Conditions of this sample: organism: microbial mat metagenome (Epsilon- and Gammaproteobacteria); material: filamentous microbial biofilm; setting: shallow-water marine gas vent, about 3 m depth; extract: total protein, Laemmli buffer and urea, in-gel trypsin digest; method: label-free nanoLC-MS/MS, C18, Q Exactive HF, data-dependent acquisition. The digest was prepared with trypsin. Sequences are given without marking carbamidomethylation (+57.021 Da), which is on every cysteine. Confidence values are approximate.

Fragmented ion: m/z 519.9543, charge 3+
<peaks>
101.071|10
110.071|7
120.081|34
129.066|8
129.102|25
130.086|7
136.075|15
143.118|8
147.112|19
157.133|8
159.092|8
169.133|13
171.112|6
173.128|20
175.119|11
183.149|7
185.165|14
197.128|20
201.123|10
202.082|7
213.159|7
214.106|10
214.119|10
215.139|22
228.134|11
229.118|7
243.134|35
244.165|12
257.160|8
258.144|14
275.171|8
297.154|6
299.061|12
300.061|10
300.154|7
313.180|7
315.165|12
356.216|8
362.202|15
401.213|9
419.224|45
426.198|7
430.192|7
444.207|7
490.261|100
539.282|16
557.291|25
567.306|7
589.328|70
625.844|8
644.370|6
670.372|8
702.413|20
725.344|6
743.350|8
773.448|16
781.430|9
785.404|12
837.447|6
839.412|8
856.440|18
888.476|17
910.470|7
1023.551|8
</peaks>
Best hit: IDITNIDALVAGSQK 0.99
Calculated monoisotopic mass: 1556.8410 Da
Precursor mass error: +0.1 ppm
Matched intensity: 66%
Cleavages seen: 11 of 14
Observed mass: 1556.841 Da
Residues whose order the peaks leave open: I1-D2, I3-N5
Fragment matches: 101.071 is immonium Q, 129.066 is int AG, 129.102 is y1-H2O, 130.086 is y1-NH3, 143.118 is int VA-CO, 147.112 is y1, 171.112 is int VA, 185.165 is int LV-CO, 197.128 is int IT-H2O, 201.123 is a2, 213.159 is int LV, 215.139 is int IT, 228.134 is int NI, 229.118 is b2, 257.160 is y2-H2O, 258.144 is y2-NH3, 275.171 is y2, 300.154 is int IDA, 315.165 is int VAGS, 362.202 is y3, 401.213 is y4-H2O, 419.224 is y4, 444.207 is int DITN, 490.261 is y5, 539.282 is b5-H2O, 557.291 is b5, 589.328 is y6, 670.372 is b6, 702.413 is y7, 773.448 is y8, 785.404 is b7, 839.412 is b8-NH3, 856.440 is b8, 888.476 is y9